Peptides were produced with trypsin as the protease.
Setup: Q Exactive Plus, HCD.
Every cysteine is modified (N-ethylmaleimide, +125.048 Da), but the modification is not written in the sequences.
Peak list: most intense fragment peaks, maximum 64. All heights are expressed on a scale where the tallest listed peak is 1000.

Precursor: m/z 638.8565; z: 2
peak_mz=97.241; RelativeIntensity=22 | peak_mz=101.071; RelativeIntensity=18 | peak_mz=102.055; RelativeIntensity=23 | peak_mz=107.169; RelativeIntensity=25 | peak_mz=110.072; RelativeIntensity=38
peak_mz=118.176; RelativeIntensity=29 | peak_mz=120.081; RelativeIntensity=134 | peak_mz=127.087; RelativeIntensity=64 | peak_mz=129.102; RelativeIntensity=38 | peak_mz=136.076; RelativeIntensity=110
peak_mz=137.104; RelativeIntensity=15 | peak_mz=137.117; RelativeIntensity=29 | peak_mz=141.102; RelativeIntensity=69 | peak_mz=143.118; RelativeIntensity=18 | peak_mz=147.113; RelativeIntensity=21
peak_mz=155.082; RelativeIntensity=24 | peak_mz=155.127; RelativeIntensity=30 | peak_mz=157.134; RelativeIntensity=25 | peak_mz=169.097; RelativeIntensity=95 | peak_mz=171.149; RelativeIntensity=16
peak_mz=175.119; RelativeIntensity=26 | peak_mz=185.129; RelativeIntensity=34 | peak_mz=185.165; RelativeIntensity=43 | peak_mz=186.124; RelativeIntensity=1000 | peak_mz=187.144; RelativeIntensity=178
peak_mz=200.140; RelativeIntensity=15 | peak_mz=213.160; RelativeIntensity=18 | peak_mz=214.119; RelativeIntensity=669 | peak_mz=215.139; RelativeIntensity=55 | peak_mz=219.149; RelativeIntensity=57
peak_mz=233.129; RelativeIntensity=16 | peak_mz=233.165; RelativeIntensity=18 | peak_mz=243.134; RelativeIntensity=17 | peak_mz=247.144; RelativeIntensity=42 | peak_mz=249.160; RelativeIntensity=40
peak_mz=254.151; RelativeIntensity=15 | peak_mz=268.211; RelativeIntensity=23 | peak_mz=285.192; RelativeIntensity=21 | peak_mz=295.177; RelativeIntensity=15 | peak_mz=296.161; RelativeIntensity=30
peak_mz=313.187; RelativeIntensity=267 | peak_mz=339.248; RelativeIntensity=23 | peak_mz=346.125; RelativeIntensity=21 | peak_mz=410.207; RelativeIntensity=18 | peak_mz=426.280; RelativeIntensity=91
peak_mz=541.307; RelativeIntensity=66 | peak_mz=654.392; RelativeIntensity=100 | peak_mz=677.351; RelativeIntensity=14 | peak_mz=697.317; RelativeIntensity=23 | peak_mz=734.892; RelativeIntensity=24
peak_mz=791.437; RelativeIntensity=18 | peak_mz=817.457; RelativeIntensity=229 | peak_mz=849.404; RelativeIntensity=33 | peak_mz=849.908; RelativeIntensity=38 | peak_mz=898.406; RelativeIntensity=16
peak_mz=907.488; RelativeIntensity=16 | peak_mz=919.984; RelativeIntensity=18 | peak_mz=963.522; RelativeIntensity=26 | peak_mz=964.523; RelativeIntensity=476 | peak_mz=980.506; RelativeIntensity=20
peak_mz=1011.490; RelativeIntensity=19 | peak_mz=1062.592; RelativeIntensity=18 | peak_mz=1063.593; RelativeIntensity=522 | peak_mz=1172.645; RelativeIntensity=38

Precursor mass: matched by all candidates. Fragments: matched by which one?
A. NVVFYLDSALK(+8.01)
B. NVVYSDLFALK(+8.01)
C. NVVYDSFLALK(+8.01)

A fits best.

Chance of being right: 0.99
Peak assignments:
ion	m/z
imm F	120.081
imm Y	136.076
y(1)-H2O	137.117
y(1)	155.127
int AL-CO	157.134
int AL	185.129
a(2)	186.124
b(2)	214.119
int VF-CO	219.149
int VF	247.144
y(2)	268.211
a(3)	285.192
b(3)-H2O	295.177
b(3)-NH3	296.161
b(3)	313.187
y(3)	339.248
int VFY	410.207
y(4)	426.280
y(5)	541.307
y(6)	654.392
y(7)	817.457
y(8)	964.523
y(9)	1063.593